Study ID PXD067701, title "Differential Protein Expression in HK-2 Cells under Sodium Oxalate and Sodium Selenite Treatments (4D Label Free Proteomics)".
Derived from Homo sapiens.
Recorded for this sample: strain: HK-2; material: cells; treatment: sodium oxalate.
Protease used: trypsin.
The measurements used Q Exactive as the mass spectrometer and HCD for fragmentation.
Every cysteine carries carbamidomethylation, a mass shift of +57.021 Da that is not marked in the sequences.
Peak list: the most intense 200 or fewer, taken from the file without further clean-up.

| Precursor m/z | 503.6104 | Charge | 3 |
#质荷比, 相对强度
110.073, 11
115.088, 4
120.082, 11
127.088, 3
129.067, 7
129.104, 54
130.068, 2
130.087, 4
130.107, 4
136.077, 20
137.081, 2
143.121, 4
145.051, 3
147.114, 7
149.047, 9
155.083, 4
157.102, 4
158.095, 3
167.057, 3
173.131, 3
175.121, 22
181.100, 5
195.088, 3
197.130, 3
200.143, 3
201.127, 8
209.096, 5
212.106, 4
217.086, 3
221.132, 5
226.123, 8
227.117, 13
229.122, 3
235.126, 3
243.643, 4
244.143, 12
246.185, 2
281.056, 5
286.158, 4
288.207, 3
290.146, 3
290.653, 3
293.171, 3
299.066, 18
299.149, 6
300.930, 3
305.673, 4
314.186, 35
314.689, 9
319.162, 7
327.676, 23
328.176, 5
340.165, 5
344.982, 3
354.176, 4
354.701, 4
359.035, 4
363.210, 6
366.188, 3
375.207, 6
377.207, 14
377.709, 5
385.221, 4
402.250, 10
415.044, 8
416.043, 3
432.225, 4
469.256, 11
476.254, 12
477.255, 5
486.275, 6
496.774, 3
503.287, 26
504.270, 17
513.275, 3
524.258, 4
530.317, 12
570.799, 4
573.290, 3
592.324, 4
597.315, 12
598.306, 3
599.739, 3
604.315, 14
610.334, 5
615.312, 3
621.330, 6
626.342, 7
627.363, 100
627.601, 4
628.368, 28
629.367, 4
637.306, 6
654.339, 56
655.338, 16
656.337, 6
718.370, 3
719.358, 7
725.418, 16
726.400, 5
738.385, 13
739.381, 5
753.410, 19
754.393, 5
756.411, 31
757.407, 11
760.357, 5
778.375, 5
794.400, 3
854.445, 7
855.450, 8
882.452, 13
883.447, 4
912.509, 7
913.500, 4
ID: SRPGAQGVEPQNLR (confidence 0.99)
Bond coverage: 10 of 13 | From protein: Transcriptional repressor p66-beta (GATAD2B, Q8WXI9) | Taxon: Homo sapiens | Termini: one end was not made by the enzyme | Order not shown by the fragments: S1-R2, P3-A5
Matched peaks:
127.088,int PG-CO
129.067,int GA
155.083,int PG
158.095,y1-NH3
175.121,y1
201.127,int VE-CO
226.123,b5-H2O++
227.117,b2-NH3
229.122,int VE
244.143,b2
288.207,y2
290.653,b6-NH3++
305.673,y5-NH3++
314.186,y5++
314.689,y5++ isotope
319.162,b7-NH3++
327.676,b7++
328.176,b7++ isotope
340.165,int PQN
377.207,b8++
377.709,b8++ isotope
385.221,y3-NH3
402.250,y3
469.256,b5
530.317,y4
597.315,b6
610.334,y5-NH3
626.342,a7
627.363,y5
628.368,y5 isotope
629.367,y5 2nd isotope
637.306,b7-NH3
654.339,b7
655.338,b7 isotope
656.337,b7 2nd isotope
725.418,a8
753.410,b8
756.411,y6
882.452,b9
883.447,b9 isotope
912.509,y8